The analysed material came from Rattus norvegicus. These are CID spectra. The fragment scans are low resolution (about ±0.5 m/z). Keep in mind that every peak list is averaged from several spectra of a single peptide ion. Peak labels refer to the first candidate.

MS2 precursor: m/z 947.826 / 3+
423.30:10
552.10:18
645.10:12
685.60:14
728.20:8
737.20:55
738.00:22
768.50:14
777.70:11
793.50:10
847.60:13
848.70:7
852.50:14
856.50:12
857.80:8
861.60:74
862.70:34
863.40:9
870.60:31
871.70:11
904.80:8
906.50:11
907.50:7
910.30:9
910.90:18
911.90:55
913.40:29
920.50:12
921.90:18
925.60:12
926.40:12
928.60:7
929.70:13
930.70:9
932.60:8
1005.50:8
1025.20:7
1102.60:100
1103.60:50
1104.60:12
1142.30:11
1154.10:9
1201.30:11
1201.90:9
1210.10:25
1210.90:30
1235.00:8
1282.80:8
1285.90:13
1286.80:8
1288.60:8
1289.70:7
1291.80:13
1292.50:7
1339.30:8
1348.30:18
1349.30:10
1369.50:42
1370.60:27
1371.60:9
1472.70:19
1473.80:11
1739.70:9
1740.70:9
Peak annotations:
- 423.30: y3
- 645.10: y10^2
- 685.60: b12^2
- 737.20: y12^2
- 768.50: b14-H2O^2
- 777.70: b14^2
- 793.50: y6
- 852.50: y14^2
- 861.60: b15-H2O^2
- 870.60: b15^2
- 906.50: y7
- 907.50: y7+i
- 911.90: y15-H2O^2
- 1005.50: y8
- 1025.20: b18^2
- 1102.60: y9
- 1103.60: y9+i
- 1142.30: y19^2
- 1201.30: b21-H2O^2
- 1210.10: b21^2
- 1235.00: y20^2
- 1282.80: b22-H2O^2
- 1285.90: y21^2
- 1288.60: y10
- 1289.70: y10+i
- 1291.80: b22^2
- 1339.30: b23-H2O^2
- 1348.30: b23^2
- 1369.50: b12
- 1472.70: y12
- 1473.80: y12+i
- 1739.70: b15
- 1740.70: b15+i
Top hit: TGITWTEVLHC(+57.02)APSWPVLQELYLK
Assignment confidence: firm
Theoretical neutral mass: 2840.4571 Da
Matched intensity: 63%
Backbone bonds with an ion: 13 of 23
Species: Rattus norvegicus